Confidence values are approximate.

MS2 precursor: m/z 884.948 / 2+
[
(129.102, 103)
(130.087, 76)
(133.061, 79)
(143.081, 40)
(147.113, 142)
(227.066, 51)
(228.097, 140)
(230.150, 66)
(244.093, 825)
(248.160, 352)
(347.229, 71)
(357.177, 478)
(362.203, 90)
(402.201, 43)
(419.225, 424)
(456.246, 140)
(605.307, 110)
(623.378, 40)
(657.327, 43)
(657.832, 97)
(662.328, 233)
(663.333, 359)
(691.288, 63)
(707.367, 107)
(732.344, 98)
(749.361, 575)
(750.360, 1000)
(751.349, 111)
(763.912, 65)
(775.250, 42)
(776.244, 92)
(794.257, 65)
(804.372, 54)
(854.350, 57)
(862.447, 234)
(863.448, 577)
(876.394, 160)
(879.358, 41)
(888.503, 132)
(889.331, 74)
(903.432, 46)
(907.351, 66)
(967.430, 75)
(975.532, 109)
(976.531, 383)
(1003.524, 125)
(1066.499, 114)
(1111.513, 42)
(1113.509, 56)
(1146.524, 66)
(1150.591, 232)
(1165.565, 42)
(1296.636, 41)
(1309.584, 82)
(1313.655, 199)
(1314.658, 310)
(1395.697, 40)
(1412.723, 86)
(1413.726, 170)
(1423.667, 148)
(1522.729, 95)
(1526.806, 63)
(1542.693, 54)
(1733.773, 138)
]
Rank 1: DQIVYFDHGAYLVTK (confidence 99%)
Chemical formula: C83H121N19O24
Backbone bonds with an ion: 11 of 14
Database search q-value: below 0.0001
Protein: Rhamnogalacturonase A/B/Epimerase-like pectate lyase domain-containing protein (SMACR_09511, A0A8S8ZC93)
Observed mass: 1767.881 Da
Peaks accounted for: [(129.102, "y1-H2O"), (130.087, "y1-NH3"), (147.113, "y1"), (227.066, "b2-NH3"), (230.150, "y2-H2O"), (244.093, "b2"), (248.160, "y2"), (347.229, "y3"), (357.177, "b3"), (456.246, "b4"), (623.378, "y5"), (657.327, "y11²⁺"), (888.503, "y8"), (1003.524, "y9"), (1146.524, "b10"), (1150.591, "y10"), (1296.636, "y11-NH3"), (1309.584, "b11"), (1313.655, "y11"), (1314.658, "y11 isotope"), (1395.697, "y12-NH3"), (1412.723, "y12")]

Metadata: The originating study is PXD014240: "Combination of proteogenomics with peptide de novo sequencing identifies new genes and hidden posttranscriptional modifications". Sample species: Sordaria macrospora. Recorded for this sample: strain: R19027 (wild type); genotype: wild type; genome: PRJNA391581; material: mycelium; time: 7 days; medium: BMM liquid medium; method: trypsin digestion, pH 8. Enzymatic digestion was performed using trypsin.